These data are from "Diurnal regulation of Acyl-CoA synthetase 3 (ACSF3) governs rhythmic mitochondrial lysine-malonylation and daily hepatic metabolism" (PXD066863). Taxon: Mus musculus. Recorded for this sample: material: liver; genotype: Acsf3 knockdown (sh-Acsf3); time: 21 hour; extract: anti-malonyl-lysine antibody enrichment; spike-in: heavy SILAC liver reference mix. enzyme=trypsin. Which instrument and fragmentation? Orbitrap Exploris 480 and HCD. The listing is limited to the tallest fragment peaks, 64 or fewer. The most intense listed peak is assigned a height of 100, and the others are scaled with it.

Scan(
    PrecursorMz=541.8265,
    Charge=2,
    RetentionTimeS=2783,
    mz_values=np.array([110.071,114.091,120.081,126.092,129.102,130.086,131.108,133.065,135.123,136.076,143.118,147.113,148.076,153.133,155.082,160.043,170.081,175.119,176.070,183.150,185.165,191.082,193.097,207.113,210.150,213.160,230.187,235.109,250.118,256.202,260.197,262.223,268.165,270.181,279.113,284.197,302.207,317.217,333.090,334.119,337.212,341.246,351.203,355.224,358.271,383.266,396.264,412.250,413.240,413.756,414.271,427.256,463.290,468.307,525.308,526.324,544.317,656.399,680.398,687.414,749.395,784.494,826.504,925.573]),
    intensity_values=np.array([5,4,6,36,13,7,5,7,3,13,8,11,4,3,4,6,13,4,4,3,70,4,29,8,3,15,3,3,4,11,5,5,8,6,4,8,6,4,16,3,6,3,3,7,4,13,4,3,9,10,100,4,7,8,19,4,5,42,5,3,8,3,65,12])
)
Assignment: LVK[+86.0004]LEPGLK
Estimated confidence: near certain
PTMs: malonylation on K3 | Formula: C50H87N11O15 | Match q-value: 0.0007 | Protein match: Hydroxyacylglutathione hydrolase, mitochondrial (Hagh, Q99KB8) | Residues: 115-123 | Order not fixed by the main ion series: L1-V2, L4-E5
Peak labels:
129.102	y1-H2O
130.086	y1-NH3
147.113	y1
185.165	a2
213.160	b2
260.197	y2
268.165	int(PGL)
317.217	y3
396.264	y4-H2O
414.271	y4
427.256	b3
525.308	y5-H2O
656.399	y6